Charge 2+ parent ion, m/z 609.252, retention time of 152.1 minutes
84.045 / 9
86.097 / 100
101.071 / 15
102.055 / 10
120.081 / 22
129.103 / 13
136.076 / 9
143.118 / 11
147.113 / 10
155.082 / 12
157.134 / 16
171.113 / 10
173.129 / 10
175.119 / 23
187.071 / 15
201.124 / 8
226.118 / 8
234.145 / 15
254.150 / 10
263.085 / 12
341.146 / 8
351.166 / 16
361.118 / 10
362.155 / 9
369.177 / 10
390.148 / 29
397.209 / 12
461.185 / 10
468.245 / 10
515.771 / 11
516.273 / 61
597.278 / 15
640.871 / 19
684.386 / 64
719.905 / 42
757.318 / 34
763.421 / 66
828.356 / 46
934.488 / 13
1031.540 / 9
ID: C(pyrocam)FVAC(cam)EAYSK (prob. 0.70)
Precursor neutral mass: 1216.489 Da
Peak labels:
- 147.113: y1
- 234.145: y2
- 397.209: y3
- 468.245: y4
- 757.318: y6
- 828.356: y7
- 390.148: b3
- 461.185: b4
- 129.103: y1-H2O
- 263.085: a2
- 362.155: a3
- 361.118: internal AC(cam)E
- 84.045: E-H2O immonium
- 102.055: E immonium
- 120.081: F immonium
- 136.076: Y immonium

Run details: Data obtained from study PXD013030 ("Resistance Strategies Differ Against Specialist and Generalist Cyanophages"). Experimental condition: organism: Synechococcus; treatment: cyanophage infection. The protein sample was treated with trypsin for digestion. Instrument: Q Exactive; fragmentation: HCD.